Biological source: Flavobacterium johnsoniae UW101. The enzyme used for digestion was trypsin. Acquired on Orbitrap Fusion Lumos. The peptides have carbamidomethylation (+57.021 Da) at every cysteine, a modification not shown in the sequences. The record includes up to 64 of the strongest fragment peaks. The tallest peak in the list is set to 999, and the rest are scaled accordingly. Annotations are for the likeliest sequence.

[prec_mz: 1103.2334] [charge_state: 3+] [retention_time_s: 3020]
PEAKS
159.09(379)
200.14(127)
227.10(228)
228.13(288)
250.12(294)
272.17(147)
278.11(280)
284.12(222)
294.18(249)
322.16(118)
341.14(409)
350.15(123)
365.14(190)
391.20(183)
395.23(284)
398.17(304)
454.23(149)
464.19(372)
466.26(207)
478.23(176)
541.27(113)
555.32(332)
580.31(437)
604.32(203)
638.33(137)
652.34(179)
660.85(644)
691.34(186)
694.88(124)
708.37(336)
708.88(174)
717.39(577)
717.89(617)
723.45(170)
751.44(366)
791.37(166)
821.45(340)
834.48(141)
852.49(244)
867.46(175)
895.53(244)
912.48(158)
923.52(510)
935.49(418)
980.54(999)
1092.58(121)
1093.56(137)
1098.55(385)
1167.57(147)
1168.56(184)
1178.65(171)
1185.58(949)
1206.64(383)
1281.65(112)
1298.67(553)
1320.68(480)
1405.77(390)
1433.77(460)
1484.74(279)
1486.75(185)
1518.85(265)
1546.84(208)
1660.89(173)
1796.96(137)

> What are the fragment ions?
294.18 (y2 +FK), 395.23 (y3 +T), 466.26 (y4 +A), 580.31 (y5 +N), 708.37 (y6 +Q), 821.45 (y7 +L), 935.49 (y8 +N), 1098.55 (y9 +Y), 1185.58 (y10 +S), 1298.67 (y11 +I), 1484.74 (y12 +W), 555.32 (b5), 751.44 (b7 +PV), 852.49 (b8 +T), 923.52 (b9 +A), 980.54 (b10 +G), 1206.64 (b12 +PE), 1320.68 (b13 +N), 660.85 (b13^2+), 1433.77 (b14 +L), 717.39 (b14^2+), 1546.84 (b15 +I), 1660.89 (b16 +N), 912.48 (b17^2+ +Y), 691.34 (y6-NH3), 541.27 (y9-NH3^2+), 1167.57 (y10-H2O), 1168.56 (y10-NH3), 1281.65 (y11-NH3), 834.48 (b8-H2O), 708.88 (b14-NH3^2+), 723.45 (a7), 895.53 (a9), 1178.65 (a12), 1405.77 (a14), 1518.85 (a15), 200.14 (int. NL-CO), 227.10 (int. PE), 228.13 (int. NL), 250.12 (int. NY-CO), 278.11 (int. NY), 284.12 (int. GPE), 322.16 (int. YW-CO), 341.14 (int. PEN), 350.15 (int. YW), 365.14 (int. SYN), 391.20 (int. INY), 398.17 (int. GPEN), 454.23 (int. PENL), 464.19 (int. NYW), 478.23 (int. ISYN), 159.09 (imm(W)), 717.89 (b14^2+ M+1)

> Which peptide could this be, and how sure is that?
LN[+0.9840]GLRPVTAGPENLINYWISYNLQNATFK (prob. 0.90)

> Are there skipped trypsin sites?
No, none.

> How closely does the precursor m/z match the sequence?
Compared with the calculated m/z (1103.2418), the error amounts to -7.7 ppm.

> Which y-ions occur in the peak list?
y2, y3, y4, y5, y6, y7, y8, y9, y10, y11 and y12.